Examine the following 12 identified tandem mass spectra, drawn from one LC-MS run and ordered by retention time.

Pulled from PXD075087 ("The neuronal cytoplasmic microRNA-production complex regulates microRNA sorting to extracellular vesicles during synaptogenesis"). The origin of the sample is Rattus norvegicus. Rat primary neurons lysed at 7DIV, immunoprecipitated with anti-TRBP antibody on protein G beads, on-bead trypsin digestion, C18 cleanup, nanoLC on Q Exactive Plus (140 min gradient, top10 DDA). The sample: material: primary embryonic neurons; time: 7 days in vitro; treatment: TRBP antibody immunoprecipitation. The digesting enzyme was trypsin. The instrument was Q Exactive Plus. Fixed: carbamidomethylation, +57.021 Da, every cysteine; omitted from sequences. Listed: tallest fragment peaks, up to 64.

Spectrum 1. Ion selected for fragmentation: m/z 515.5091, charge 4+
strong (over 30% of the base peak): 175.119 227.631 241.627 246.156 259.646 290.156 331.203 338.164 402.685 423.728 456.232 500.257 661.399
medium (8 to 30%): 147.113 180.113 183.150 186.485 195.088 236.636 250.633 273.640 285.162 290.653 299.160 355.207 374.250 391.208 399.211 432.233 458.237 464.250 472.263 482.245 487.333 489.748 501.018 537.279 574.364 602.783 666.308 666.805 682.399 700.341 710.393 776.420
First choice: RQNTPLQENDSDSSLKAR
Confidence: firm
Other contenders: none close
Bond coverage: 13 of 17 | Protein: LIM and calponin homology domains 1 (Limch1, A0A8I5XVC5) | Position in protein: 1345-1362
Peak labels:
| m/z | ion |
|---|---|
| 175.12 | y(1) |
| 246.16 | y(2) |
| 374.25 | y(3) |
| 487.33 | y(4) |
| 574.36 | y(5) |
| 661.40 | y(6) |
| 331.20 | y(6)²⁺ |
| 776.42 | y(7) |
| 432.23 | y(8)²⁺ |
| 489.75 | y(9)²⁺ |
| 399.21 | b(3) |
| 500.26 | b(4) |
| 250.63 | b(4)²⁺ |
| 299.16 | b(5)²⁺ |
| 710.39 | b(6) |
| 602.78 | y(11)-NH3²⁺ |
| 666.31 | y(12)-H2O²⁺ |
| 666.81 | y(12)-NH3²⁺ |
| 482.25 | b(4)-H2O |
| 241.63 | b(4)-H2O²⁺ |
| 290.16 | b(5)-H2O²⁺ |
| 472.26 | a(4) |
| 682.40 | a(6) |

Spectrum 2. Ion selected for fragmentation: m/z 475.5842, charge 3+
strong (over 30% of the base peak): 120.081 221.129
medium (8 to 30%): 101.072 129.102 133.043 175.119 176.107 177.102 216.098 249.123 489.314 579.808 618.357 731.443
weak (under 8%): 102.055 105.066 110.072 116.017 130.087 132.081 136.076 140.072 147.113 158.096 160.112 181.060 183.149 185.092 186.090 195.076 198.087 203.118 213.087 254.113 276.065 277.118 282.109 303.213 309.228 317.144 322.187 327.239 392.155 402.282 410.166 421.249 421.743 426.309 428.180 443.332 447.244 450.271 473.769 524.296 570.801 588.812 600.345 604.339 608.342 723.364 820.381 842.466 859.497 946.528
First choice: TFETSQLESVKR
Confidence: firm
Other contenders: none close
Bond coverage: 10 of 11
Peak labels:
| m/z | ion |
|---|---|
| 175.12 | y(1) |
| 303.21 | y(2) |
| 402.28 | y(3) |
| 489.31 | y(4) |
| 618.36 | y(5) |
| 731.44 | y(6) |
| 859.50 | y(7) |
| 946.53 | y(8) |
| 473.77 | y(8)²⁺ |
| 524.30 | y(9)²⁺ |
| 588.81 | y(10)²⁺ |
| 249.12 | b(2) |
| 600.35 | y(5)-H2O |
| 842.47 | y(7)-NH3 |
| 421.25 | y(7)-H2O²⁺ |
| 421.74 | y(7)-NH3²⁺ |
| 579.81 | y(10)-H2O²⁺ |
| 221.13 | a(2) |
| 198.09 | internal-SQ-H2O |
| 216.10 | internal-SQ |
| 277.12 | internal-FE |
| 317.14 | internal-TSQ |
| 101.07 | immonium Q |
| 102.06 | immonium E |
| 120.08 | immonium F |

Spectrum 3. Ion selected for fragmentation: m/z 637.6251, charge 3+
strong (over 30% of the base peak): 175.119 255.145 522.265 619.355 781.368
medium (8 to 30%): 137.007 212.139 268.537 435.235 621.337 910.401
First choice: FQQHFGQQECVSPYR
Confidence: good
Other contenders: none close
Bond coverage: 6 of 14 | Protein: Adenomatous polyposis coli protein (Apc, P70478) | Position in protein: 1087-1101
Peak labels:
| m/z | ion |
|---|---|
| 175.12 | y(1) |
| 435.24 | y(3) |
| 522.27 | y(4) |
| 621.34 | y(5) |
| 781.37 | y(6) |
| 910.40 | y(7) |

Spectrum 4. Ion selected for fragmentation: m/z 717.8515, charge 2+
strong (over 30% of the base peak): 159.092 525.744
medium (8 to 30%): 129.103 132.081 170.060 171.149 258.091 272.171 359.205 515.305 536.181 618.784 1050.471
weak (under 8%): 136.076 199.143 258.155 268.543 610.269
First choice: VVWPCYDSRPR
Confidence: good
Other contenders: none close
Bond coverage: 4 of 10
Peak labels:
| m/z | ion |
|---|---|
| 272.17 | y(2) |
| 515.31 | y(4) |
| 1050.47 | y(8) |
| 525.74 | y(8)²⁺ |
| 618.78 | y(9)²⁺ |
| 199.14 | b(2) |
| 610.27 | y(9)-NH3²⁺ |
| 171.15 | a(2) |
| 258.09 | internal-PC |
| 536.18 | internal-PCYD |
| 136.08 | immonium Y |
| 159.09 | immonium W |

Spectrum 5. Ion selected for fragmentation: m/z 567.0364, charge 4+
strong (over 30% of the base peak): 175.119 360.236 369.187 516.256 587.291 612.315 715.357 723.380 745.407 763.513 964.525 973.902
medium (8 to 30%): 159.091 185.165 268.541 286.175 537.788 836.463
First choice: RPDFAQQQAMQQLTFDGKR
Confidence: firm
Other contenders: none close
Bond coverage: 11 of 18 | Protein: WD repeat domain 33 (Wdr33, A0ABK0M1Z4) | Position in protein: 29-47
Peak labels:
| m/z | ion |
|---|---|
| 175.12 | y(1) |
| 360.24 | y(3) |
| 159.09 | y(4)³⁺ |
| 723.38 | y(6) |
| 836.46 | y(7) |
| 964.53 | y(8) |
| 612.32 | y(10)²⁺ |
| 369.19 | b(3) |
| 516.26 | b(4) |
| 587.29 | b(5) |
| 715.36 | b(6) |
| 537.79 | y(9)-H2O²⁺ |

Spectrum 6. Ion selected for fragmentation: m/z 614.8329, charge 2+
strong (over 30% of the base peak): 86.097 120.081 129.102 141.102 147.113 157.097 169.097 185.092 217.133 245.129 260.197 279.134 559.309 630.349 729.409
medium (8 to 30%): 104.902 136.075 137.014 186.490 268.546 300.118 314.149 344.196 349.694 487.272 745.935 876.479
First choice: APSPFVAPSDIK
Confidence: firm
Other contenders: none close
Bond coverage: 8 of 11 | Protein: Twinkle mtDNA helicase (Twnk, A0ABK0LFN5) | Position in protein: 80-91
Peak labels:
| m/z | ion |
|---|---|
| 147.11 | y(1) |
| 260.20 | y(2) |
| 559.31 | y(5) |
| 630.35 | y(6) |
| 729.41 | y(7) |
| 876.48 | y(8) |
| 487.27 | y(9)²⁺ |
| 169.10 | b(2) |
| 129.10 | y(1)-H2O |
| 141.10 | a(2) |
| 157.10 | internal-PS-CO |
| 185.09 | internal-PS |
| 217.13 | internal-PF-CO |
| 245.13 | internal-PF |
| 300.12 | internal-PSD |
| 344.20 | internal-PFV |
| 86.10 | immonium L/I |
| 120.08 | immonium F |

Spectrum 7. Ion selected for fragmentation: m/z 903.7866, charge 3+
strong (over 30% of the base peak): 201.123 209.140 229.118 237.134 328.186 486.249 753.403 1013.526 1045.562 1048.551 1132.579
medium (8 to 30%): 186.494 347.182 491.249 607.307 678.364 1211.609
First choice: HVQELAEQLYKNENPYPAVAMHK
Confidence: good
Other contenders: none close
Bond coverage: 7 of 22 | Protein: SET binding factor 1 (Sbf1, M0RAP5) | Position in protein: 466-488
Peak labels:
| m/z | ion |
|---|---|
| 486.25 | y(4) |
| 753.40 | y(7) |
| 1013.53 | y(9) |
| 237.13 | b(2) |
| 678.36 | b(6) |
| 1048.55 | b(9) |
| 1211.61 | b(10) |
| 347.18 | b(3)-H2O |
| 209.14 | a(2) |
| 607.31 | internal-PAVAMH |

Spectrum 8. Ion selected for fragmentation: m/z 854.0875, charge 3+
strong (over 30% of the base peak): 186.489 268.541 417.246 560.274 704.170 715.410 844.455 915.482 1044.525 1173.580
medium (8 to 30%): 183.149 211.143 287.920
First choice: SLQKENQEPLGYEEAEGQILER
Confidence: good
Other contenders: none close
Bond coverage: 6 of 21 | Protein: Nestin (Nes, A6J639) | Position in protein: 740-761
Peak labels:
| m/z | ion |
|---|---|
| 417.25 | y(3) |
| 715.41 | y(6) |
| 844.46 | y(7) |
| 915.48 | y(8) |
| 1044.53 | y(9) |
| 1173.58 | y(10) |
| 183.15 | internal-PL-CO |
| 211.14 | internal-PL |
| 560.27 | internal-PLGYE |

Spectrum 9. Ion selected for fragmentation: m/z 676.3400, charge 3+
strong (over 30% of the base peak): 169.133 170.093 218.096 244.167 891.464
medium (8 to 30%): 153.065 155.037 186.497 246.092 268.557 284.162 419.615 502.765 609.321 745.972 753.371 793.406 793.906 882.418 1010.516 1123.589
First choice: NMPVSFEVIKESGPPHMK
Confidence: good
Other contenders: none close
Bond coverage: 7 of 17
Peak labels:
| m/z | ion |
|---|---|
| 609.32 | y(5) |
| 753.37 | y(7) |
| 882.42 | y(8) |
| 1010.52 | y(9) |
| 1123.59 | y(10) |
| 793.41 | y(14)²⁺ |
| 891.46 | y(16)²⁺ |
| 246.09 | b(2) |
| 218.10 | a(2) |
| 284.16 | internal-PVS |
| 793.91 | y(14)²⁺ M+1 |

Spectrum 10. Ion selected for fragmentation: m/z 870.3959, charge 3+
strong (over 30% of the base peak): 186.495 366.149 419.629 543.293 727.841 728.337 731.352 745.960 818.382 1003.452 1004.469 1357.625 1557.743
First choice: SMFLQMGTTTGPPGEAGGASGMAEAPR
Confidence: good
Other contenders: none close
Bond coverage: 7 of 26
Peak labels:
| m/z | ion |
|---|---|
| 543.29 | y(5) |
| 731.35 | y(7) |
| 818.38 | y(8) |
| 1003.45 | y(11) |
| 1357.63 | y(15) |
| 727.84 | y(16)²⁺ |
| 366.15 | b(3) |
| 728.34 | y(16)²⁺ M+1 |

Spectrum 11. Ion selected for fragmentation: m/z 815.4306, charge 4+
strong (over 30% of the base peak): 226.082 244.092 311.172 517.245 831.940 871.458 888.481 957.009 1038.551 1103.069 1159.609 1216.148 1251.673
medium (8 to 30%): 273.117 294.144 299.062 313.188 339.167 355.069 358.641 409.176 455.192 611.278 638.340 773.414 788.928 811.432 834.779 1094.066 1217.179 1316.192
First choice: ENISNAQALLEYHLSYLQEVEQLRLER
Confidence: good
Other contenders: none close
Bond coverage: 9 of 26
Peak labels:
| m/z | ion |
|---|---|
| 831.94 | y(13)²⁺ |
| 888.48 | y(14)²⁺ |
| 957.01 | y(15)²⁺ |
| 638.34 | y(15)³⁺ |
| 1038.55 | y(16)²⁺ |
| 1103.07 | y(17)²⁺ |
| 1159.61 | y(18)²⁺ |
| 773.41 | y(18)³⁺ |
| 1216.15 | y(19)²⁺ |
| 1251.67 | y(20)²⁺ |
| 834.78 | y(20)³⁺ |
| 244.09 | b(2) |
| 1094.07 | y(17)-H2O²⁺ |
| 226.08 | b(2)-H2O |
| 339.17 | b(3)-H2O |
| 611.28 | b(6)-H2O |
| 273.12 | internal-SNA |
| 313.19 | internal-QAL |

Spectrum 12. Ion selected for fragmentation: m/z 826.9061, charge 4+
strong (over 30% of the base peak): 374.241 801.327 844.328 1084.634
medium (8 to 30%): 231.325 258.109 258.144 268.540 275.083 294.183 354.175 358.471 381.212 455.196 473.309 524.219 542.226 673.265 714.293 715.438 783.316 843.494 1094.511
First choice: SPPMEMQPPVSPQQSECNPVGALQELVVQK
Confidence: good
Other contenders: none close
Bond coverage: 9 of 29 | Protein: RISC-loading complex subunit TARBP2 (Tarbp2, Q3SWU0) | Position in protein: 141-170
Peak labels:
| m/z | ion |
|---|---|
| 374.24 | y(3) |
| 473.31 | y(4) |
| 715.44 | y(6) |
| 843.49 | y(7) |
| 1084.63 | y(10) |
| 542.23 | b(5) |
| 673.27 | b(6) |
| 801.33 | b(7) |
| 1094.51 | b(10) |
| 258.14 | y(2)-NH3 |
| 524.22 | b(5)-H2O |
| 783.32 | b(7)-H2O |
| 258.11 | internal-QE |
| 275.08 | internal-CN |
| 294.18 | internal-PPV |
| 354.18 | internal-PQQ |
| 381.21 | internal-PPVS |
| 455.20 | internal-PPME |
| 714.29 | internal-PPMEMQ |